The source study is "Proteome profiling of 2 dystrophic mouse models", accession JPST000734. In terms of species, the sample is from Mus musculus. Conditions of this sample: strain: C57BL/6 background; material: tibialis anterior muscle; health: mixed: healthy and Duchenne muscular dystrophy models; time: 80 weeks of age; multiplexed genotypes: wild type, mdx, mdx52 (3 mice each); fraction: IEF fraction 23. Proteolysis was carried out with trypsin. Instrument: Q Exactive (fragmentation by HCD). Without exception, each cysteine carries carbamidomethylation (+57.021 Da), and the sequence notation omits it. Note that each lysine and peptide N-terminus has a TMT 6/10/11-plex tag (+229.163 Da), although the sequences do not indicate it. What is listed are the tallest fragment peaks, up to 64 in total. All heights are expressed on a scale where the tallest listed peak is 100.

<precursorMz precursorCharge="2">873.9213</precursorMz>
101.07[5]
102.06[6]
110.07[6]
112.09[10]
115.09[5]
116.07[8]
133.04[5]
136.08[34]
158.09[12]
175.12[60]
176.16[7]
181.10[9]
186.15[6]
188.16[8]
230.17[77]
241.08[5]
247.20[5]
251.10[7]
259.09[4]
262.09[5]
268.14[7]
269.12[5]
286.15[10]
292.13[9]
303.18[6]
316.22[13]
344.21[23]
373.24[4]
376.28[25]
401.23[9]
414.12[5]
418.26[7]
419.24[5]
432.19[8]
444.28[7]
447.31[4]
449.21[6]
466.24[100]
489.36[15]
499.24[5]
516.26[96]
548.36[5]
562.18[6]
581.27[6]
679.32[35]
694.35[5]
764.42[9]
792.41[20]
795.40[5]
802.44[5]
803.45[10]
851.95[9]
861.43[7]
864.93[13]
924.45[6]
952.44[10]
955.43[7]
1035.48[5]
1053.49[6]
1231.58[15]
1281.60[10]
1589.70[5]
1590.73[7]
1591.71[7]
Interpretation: NGDYLCTLDYQR, very high
Molecular formula: C72[13C]4H116N19[15N]O25S; Calculated monoisotopic mass: 1745.8246 Da; Mass error: +2.0 ppm; Intensity explained: 73%; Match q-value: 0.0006; Observed mass: 1745.828 Da; Residues the ladder does not order: none
Fragment assignments:
466.24,y3
516.26,b3
230.17,cleaved tag
175.12,y1
679.32,b4
136.08,imm(Y)
344.21,b1
792.41,b5
1231.58,y9
316.22,a1
158.09,y1-NH3
286.15,y2-NH3
1281.60,b9
952.44,b6
112.09,imm(R-NH3)
401.23,b2
292.13,internal YQ
764.42,a5
955.43,y7
303.18,y2
581.27,y4
924.45,a6
1053.49,b7
449.21,y3-NH3
694.35,y5
1035.48,b7-H2O
499.24,b3-NH3
101.07,imm(Q)
262.09,internal CT
795.40,y6
133.04,imm(C(cam))
373.24,a2